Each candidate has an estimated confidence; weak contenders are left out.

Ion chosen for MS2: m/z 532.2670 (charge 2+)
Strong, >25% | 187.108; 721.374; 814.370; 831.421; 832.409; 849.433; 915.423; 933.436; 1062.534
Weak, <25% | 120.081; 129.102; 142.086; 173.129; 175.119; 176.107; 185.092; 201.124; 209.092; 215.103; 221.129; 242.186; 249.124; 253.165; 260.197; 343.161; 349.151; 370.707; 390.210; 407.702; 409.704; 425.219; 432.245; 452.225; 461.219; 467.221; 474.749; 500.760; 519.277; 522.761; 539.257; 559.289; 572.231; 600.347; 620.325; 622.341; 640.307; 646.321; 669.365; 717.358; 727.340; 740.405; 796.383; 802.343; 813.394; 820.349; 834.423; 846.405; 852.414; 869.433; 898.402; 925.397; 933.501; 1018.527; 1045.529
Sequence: DVQTTSGDLK - 99%
Mods: none
Calculated mass: 1062.5193 Da
Precursor error: +0.1 ppm
Explained intensity: 37%
Bonds covered: 7 of 9
Protein's organism: Homo sapiens
Matched peaks: 187.108 [a2], 721.374 [y7], 831.421 [y8-H2O], 832.409 [y8-NH3], 849.433 [y8], 620.325 [y6], 474.749 [y9++], 260.197 [y2], 519.277 [y5], 129.102 [y1-H2O], 215.103 [b2], 343.161 [b3], 425.219 [y8++], 432.245 [y4], 242.186 [y2-H2O]

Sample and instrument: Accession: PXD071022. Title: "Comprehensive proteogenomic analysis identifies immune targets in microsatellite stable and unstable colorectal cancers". This sample is of Homo sapiens origin. Conditions of this sample: material: primary tumor tissue (colon); clinical group: colorectal adenocarcinoma; extract: HLA class I peptides (W6/32 immunoprecipitation). The analysis was done without digesting the sample with a protease. The mass spectrometer was Orbitrap Ascend.